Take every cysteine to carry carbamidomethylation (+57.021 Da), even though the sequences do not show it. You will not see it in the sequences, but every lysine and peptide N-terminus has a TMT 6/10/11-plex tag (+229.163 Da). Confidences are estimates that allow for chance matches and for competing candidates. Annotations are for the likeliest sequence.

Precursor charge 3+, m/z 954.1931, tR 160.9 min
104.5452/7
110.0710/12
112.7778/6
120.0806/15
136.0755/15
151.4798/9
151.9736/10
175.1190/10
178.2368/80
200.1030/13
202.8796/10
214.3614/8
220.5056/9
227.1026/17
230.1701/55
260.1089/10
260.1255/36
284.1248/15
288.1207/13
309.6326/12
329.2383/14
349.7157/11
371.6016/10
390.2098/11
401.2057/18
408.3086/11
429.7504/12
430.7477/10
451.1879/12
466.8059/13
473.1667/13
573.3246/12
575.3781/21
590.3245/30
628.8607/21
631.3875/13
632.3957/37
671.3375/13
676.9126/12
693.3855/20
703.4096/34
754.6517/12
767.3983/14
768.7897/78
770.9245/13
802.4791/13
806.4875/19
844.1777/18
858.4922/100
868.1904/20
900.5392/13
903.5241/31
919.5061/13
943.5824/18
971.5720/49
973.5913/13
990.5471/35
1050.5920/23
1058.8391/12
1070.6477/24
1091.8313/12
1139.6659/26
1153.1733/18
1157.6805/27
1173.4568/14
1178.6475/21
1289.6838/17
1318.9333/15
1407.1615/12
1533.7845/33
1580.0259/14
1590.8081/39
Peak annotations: [(175.12, "y1 +R"), (390.21, "y4 +SAG"), (590.32, "y6 +SL"), (703.41, "y7 +L"), (802.48, "y8 +V"), (903.52, "y9 +T"), (1050.59, "y10 +F"), (1178.65, "y11 +Q"), (1533.78, "y14 +PEE"), (767.40, "y14++"), (1590.81, "y15 +G"), (329.24, "b1 +V"), (575.38, "b3 +VF"), (632.40, "b4 +G"), (858.49, "b6 +PE"), (971.57, "b7 +L"), (1070.65, "b8 +V"), (1157.68, "b9 +S"), (1289.68, "y12-H2O"), (1139.67, "b9-H2O"), (943.58, "a7"), (227.10, "int PE"), (284.12, "int GPE"), (120.08, "immonium F"), (230.17, "tag ion")]
What it could be:
1) VVFGPELVSLGPEEQFTVLSLSAGR (0.99)
Modified residues: only the fixed ones | Matched intensity: 47% | Backbone bonds with an ion: 17 of 24 | Neutral mass: 2859.557 Da

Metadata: Species: Felis catus. Sample conditions: material: kidney medulla. Protease: trypsin. Data acquired on Orbitrap Fusion Lumos.